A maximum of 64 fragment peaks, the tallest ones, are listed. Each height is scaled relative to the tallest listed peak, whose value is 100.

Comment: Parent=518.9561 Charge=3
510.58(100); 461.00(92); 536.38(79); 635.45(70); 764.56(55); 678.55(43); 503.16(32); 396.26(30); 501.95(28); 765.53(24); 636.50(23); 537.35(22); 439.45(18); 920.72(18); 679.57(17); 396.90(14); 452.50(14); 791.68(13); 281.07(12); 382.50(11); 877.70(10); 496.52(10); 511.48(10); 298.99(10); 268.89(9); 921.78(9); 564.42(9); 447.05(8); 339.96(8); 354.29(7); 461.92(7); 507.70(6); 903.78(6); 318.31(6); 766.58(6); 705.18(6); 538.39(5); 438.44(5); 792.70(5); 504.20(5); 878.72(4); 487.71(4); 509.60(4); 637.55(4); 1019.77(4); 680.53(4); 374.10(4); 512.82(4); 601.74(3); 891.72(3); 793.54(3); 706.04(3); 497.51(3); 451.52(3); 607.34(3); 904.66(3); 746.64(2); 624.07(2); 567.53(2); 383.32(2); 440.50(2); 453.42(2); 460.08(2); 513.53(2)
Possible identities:
- KGPAPLNLEVPEYK: 99%
Theoretical neutral mass: 1553.8453 Da; Backbone bonds with an ion: 7 of 13; Observed mass: 1553.846 Da; Stretches of unproven order: K1-A4, P11-K14
Matched peaks:
536.38  y4
268.89  y4 2+
635.45  y5 +V
318.31  y5 2+
764.56  y6 +E
877.70  y7 +L
496.52  y8 2+ +N
601.74  y10 2+ +PL
354.29  b4
451.52  b5 +P
564.42  b6 +L
678.55  b7 +N
339.96  b7 2+
791.68  b8 +L
396.26  b8 2+
920.72  b9 +E
461.00  b9 2+
1019.77  b10 +V
510.58  b10 2+
439.45  y3 or y7 2+
537.35  y4 M+1
636.50  y5 M+1
679.57  b7 M+1
765.53  y6 M+1
792.70  b8 M+1
878.72  y7 M+1
921.78  b9 M+1

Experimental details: Taxonomy: Selaginella moellendorffii. Experimental condition: run type: fraction series; material: green tissue; extract: native protein extract, size exclusion chromatography; fraction: SEC fraction 03. Digestion: trypsin. The spectra were recorded on Orbitrap Fusion Lumos. The fragment scans are low resolution (about ±0.5 m/z).